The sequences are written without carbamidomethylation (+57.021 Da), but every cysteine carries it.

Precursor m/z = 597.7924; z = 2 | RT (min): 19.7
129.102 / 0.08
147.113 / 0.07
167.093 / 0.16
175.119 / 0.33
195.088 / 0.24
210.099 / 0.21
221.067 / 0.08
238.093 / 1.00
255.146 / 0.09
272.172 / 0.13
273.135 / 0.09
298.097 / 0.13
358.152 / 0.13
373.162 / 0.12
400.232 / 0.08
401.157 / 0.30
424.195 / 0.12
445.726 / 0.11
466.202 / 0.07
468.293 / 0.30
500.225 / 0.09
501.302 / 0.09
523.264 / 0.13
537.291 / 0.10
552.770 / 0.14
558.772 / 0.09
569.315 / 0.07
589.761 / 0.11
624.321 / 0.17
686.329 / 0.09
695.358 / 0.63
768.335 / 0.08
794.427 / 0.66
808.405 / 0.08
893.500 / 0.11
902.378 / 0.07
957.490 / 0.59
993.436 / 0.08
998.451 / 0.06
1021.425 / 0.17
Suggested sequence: (+43.01)-GHYVASHQPR (confidence 99%)
Formula: C51H75N19O15; Calculated monoisotopic mass: 1193.5690 Da; Mass error: +1.0 ppm; Share of listed intensity explained: 62%; Backbone bonds with an ion: 8 of 9; Source protein: Sarcoplasmic reticulum histidine-rich calcium-binding protein (HRC, P23327); Location: 388-397; Taxon: Homo sapiens; Measured neutral mass: 1193.570 Da; Residues whose order the peaks leave open: G1-H2
Labelled peaks:
175.12	y1
210.10	a2
238.09	b2
255.15	y2-17
272.17	y2
373.16	a3
400.23	y3
401.16	b3
424.20	internal ASHQ
500.23	b4
537.29	y4
624.32	y5
695.36	y6
794.43	y7
957.49	y8

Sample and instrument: The analysed material came from Homo sapiens. Sample conditions: clinical group: histologically normal; time: adult; material: heart; extract: basic reversed-phase peptide fractionation; method: basic reversed-phase fractionation, LTQ Orbitrap Elite; fraction: 10. Fragmented by HCD.